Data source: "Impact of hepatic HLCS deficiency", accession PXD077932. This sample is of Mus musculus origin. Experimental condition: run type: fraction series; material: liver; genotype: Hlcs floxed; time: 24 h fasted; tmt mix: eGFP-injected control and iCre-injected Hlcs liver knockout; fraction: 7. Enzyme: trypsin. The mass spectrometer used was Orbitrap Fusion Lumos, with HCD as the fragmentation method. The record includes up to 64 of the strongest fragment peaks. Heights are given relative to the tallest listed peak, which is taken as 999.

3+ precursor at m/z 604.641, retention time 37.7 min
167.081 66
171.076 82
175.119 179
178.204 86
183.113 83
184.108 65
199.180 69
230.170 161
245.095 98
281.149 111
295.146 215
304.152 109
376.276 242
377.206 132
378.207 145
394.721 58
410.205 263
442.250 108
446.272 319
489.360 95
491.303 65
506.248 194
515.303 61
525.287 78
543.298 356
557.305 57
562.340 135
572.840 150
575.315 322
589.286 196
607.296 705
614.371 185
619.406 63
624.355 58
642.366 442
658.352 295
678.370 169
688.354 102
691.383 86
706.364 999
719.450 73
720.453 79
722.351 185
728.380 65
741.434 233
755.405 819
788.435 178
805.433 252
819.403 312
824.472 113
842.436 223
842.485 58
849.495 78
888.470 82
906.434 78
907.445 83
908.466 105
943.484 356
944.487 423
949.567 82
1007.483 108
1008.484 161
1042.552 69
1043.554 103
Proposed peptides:
  (tmt)-M(ox)ETVVTSPM(ox)EGTIR (99%)
Molecular formula: C72[13C]4H131N18[15N]O27S2
Backbone bonds with an ion: 11 of 13
Order not shown by the fragments: G11-I13
Assigned peaks: 706.364 = b4; 755.405 = y7-CH4SO; 607.296 = b3; 642.366 = b4-CH4SO; 944.487 = y9-CH4SO 13C; 543.298 = b3-CH4SO; 943.484 = y9-CH4SO; 575.315 = y5; 446.272 = y4; 819.403 = y7; 658.352 = y6-CH4SO; 410.205 = y7^2; 805.433 = b5; 741.434 = b5-CH4SO; 842.436 = y8-CH4SO; 589.286 = b3-H2O; 506.248 = b2; 722.351 = y6; 175.119 = y1; 678.370 = a4; 230.170 = whole tag; 378.207 = y7-CH4SO^2; 377.206 = b1; 442.250 = b2-CH4SO; 1007.483 = y9; 688.354 = b4-H2O; 907.445 = y8 13C; 888.470 = b6-H2O; 906.434 = y8; 1042.552 = y10-CH4SO; 842.485 = b6-CH4SO; 557.305 = y5-H2O